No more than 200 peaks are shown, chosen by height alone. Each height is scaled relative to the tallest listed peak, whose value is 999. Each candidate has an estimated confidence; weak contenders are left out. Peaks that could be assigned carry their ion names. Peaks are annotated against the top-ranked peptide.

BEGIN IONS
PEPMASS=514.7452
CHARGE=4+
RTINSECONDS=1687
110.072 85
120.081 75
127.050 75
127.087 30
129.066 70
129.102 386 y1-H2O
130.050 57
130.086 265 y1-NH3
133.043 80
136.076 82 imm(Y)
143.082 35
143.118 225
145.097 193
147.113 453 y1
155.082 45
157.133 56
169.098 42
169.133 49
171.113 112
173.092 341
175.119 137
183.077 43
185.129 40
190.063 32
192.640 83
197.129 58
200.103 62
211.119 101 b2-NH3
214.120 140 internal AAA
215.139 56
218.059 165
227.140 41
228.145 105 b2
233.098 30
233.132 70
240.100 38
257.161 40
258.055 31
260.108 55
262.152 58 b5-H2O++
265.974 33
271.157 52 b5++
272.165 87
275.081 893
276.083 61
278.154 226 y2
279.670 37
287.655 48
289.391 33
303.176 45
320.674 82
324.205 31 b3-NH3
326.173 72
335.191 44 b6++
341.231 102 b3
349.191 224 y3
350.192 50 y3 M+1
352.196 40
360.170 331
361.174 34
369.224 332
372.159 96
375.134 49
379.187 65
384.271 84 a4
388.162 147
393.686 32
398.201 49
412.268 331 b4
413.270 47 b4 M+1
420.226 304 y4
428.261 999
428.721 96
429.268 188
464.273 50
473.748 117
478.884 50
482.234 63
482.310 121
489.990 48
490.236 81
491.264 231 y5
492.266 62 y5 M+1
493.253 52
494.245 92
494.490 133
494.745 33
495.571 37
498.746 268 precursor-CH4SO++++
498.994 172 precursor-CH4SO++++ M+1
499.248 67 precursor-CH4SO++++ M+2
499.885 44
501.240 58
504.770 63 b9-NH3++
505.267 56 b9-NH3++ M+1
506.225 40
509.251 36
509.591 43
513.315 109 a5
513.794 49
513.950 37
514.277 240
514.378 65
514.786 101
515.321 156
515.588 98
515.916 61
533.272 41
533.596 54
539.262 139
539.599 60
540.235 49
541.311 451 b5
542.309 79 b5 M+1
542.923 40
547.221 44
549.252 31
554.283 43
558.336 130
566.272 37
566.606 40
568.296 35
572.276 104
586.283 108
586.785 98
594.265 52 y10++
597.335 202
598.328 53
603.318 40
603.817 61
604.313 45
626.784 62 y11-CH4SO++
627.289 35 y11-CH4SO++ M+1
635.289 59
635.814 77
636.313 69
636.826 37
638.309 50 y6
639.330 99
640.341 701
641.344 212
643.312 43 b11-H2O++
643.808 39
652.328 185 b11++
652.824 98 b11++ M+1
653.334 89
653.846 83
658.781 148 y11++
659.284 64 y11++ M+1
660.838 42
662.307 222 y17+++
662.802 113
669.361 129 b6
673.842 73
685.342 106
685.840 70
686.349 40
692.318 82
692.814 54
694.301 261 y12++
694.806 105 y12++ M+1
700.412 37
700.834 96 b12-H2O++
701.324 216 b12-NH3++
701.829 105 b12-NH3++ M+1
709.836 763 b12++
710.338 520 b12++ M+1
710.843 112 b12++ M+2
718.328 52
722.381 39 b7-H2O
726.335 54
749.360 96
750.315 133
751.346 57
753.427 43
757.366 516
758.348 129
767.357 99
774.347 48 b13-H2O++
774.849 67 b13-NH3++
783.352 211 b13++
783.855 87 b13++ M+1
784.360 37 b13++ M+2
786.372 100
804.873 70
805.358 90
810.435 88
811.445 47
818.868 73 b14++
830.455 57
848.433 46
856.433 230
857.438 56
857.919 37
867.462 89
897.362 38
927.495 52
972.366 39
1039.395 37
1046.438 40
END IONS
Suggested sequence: ARLAEQAERYDDM(ox)AAAMK (secure)
Chemical formula: C84H138N26O30S2; Calculated mass: 2054.9514 Da; Error: +0.2 ppm; Share of listed intensity explained: 37%; Bonds covered: 15 of 17; Observed mass: 2054.952 Da
Looks chimeric with: TAVC(cam)DIPPR, charge 2, m/z 514.76; its peaks: b2 173.092, y1 175.119, y3 369.224, y4 482.310, b5 547.221, y5 597.335, y6 757.366, y7 856.433

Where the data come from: Species listed for the study: Homo sapiens and Mus musculus. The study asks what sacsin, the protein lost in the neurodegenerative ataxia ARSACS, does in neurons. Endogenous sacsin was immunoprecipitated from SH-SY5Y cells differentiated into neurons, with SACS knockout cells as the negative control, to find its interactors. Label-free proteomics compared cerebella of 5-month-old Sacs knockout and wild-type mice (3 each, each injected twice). The peptides result from digestion with trypsin. Tandem mass spectra were obtained by HCD.